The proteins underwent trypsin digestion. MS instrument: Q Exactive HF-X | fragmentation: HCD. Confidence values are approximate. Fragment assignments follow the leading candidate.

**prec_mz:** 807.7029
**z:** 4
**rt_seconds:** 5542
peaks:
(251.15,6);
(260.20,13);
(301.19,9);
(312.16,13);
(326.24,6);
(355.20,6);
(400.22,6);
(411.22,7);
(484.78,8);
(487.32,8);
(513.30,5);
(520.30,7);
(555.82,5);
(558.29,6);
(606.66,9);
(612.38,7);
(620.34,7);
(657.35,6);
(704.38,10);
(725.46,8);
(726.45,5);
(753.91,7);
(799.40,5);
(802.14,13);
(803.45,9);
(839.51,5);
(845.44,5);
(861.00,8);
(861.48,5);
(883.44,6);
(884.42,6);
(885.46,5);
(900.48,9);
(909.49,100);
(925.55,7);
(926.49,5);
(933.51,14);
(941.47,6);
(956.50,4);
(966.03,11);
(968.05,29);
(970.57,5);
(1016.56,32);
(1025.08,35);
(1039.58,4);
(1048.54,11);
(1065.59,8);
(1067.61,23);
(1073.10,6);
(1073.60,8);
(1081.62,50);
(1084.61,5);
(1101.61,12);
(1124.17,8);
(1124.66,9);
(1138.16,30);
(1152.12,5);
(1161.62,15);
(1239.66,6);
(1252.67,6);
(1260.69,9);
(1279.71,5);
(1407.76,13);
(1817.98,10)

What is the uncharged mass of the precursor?
It is 3226.782 Da, since (m/z − 1.00728) × 4 gives that value.

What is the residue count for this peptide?
It has 30 residues.

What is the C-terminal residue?
The residue is lysine (K).

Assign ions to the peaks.
933.51 y8, 1048.54 y9 +D, 1161.62 y10 +I, 1260.69 y11 +V, 1407.76 y12 +F, 704.38 y12++, 753.91 y13++ +V, 803.45 y14++ +V, 1817.98 y16 +PD, 909.49 y16++, 606.66 y16+++, 966.03 y17++ +I, 1016.56 y18++ +T, 1073.10 y19++ +I, 1101.61 y20++ +G, 1152.12 y21++ +T, 326.24 b3 +IVL, 612.38 b6 +ATN, 725.46 b7 +I, 925.55 b9 +AE, 900.48 y16-H2O++, 1065.59 b11-H2O, 1279.71 b13-H2O, 312.16 int. PDV, 400.22 int. LATN, 411.22 int. PDVV, 558.29 int. PDVVF, 1073.60 y19++ isotope

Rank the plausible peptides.
1) IVLATNIAETGITIPDVVFVIDTGRTKENK (secure, 99%)
Looks chimeric with: RQVLLSAAEAAEVILRVDNIIK/3 at m/z 807.81, with 260.20 y2, 487.32 y4, 839.51 b8, 1039.58 b10, 1239.66 b12